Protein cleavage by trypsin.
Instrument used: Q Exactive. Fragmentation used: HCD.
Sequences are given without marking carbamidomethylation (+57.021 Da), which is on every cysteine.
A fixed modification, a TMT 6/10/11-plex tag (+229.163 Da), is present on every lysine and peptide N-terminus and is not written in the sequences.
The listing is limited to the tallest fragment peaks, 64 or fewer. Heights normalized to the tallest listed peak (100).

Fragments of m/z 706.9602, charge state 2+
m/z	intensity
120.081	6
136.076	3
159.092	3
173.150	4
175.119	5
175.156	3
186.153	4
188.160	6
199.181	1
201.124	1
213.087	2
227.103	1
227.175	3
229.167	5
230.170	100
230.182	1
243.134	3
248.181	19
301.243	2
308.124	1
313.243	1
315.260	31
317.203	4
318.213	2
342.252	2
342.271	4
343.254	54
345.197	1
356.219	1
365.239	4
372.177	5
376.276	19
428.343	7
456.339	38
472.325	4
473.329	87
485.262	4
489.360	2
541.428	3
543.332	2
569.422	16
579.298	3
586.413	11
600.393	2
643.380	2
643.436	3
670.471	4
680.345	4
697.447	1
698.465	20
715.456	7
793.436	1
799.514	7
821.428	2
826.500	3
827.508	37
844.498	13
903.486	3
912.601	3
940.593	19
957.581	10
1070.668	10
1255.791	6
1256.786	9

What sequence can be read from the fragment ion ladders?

The 2+ precursor at m/z 706.9602 corresponds to a neutral mass of 1411.906 Da.

For the y series, read from the C-terminus and start from water plus a proton (19.018):
y1 376.276: +357.258 = K(+229.16)
y2 473.329: +97.053 = P
y3 586.413: +113.084 = L/I
y4 715.456: +129.043 = E
y5 844.498: +129.042 = E
y6 957.581: +113.083 = L/I
y7 1070.668: +113.087 = L/I
Delta mass, final y ion to intact peptide (MH+): 342.25 = L/I with the terminal +229.16

Series: b; read from: N-terminus; start: a proton (1.007):
b1 343.254: +342.247 = L/I with the terminal +229.16
b2 456.339: +113.085 = L/I
b3 569.422: +113.083 = L/I
b4 698.465: +129.043 = E
b5 827.508: +129.043 = E
b6 940.593: +113.085 = L/I
From the last b ion to the whole peptide (MH+, less water): 454.31 = a gap, perhaps K(+229.16) + P

Answer: the peptide is IIIEELPK, with calculated mass 1411.906 Da. The steps do not tell L from I, so the letters chosen there are not shown by the ladders.

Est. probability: 0.99
Peak assignments:
int. II-CO 199.18
int. II 227.18
whole tag 230.17
int. IE 243.13
a1 315.26
b1 343.25
int. IIE 356.22
int. IEE 372.18
y1 376.28
a2 428.34
b2 456.34
y2 473.33
int. IIEE 485.26
a3 541.43
b3 569.42
y3 586.41
a4 670.47
y4-H2O 697.45
b4 698.47
y4 715.46
a5 799.51
b5 827.51
y5 844.50
a6 912.60
b6 940.59
y6 957.58
y7 1070.67